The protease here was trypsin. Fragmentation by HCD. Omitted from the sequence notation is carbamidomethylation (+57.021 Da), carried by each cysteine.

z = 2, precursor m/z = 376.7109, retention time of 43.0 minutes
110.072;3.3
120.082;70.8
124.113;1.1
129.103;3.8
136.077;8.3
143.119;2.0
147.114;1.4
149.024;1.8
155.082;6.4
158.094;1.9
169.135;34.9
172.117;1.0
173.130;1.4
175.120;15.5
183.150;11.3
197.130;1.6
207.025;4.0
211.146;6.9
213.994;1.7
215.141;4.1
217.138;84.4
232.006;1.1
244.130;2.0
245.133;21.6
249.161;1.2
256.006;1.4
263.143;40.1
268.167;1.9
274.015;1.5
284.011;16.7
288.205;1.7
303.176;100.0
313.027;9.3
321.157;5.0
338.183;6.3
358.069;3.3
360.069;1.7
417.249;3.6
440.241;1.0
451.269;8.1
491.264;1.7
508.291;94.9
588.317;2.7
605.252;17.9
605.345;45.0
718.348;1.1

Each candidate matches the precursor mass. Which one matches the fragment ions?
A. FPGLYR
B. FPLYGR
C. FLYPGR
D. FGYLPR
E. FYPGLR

Answer: A, FPGLYR.

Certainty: 99%
Explained peaks: y(1) (175.120) | y(2) (338.183) | y(3) (451.269) | y(4) (508.291) | y(5) (605.345) | y(5)++ (303.176) | b(2) (245.133) | y(1)-NH3 (158.094) | y(2)-NH3 (321.157) | y(4)-NH3 (491.264) | y(5)-NH3 (588.317) | a(2) (217.138) | internal PG (155.082) | internal PGL (268.167) | F immonium (120.082) | Y immonium (136.077)